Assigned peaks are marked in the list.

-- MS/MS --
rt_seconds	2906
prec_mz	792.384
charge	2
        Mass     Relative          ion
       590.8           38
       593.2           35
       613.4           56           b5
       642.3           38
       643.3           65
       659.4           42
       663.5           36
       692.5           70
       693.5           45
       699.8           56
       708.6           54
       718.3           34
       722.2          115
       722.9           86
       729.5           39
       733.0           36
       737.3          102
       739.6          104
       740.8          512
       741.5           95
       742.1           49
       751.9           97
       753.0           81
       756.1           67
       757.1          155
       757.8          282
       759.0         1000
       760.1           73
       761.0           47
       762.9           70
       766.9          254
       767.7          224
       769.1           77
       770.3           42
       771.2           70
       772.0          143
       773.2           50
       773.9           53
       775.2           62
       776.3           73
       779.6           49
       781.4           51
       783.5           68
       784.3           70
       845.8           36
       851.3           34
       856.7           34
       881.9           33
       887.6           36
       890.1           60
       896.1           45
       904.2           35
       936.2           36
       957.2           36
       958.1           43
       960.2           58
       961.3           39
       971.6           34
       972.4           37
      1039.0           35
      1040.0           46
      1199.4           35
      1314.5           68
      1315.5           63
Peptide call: [+57.0215]-LVDVEEM[+15.9949]NYLASK (25%) / something unlisted (75%)

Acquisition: Recorded for this sample: material: liver. Digestion was done with trypsin. Peptide fragmentation: CID. Fragments were measured at unit resolution, so match them within 0.5 m/z.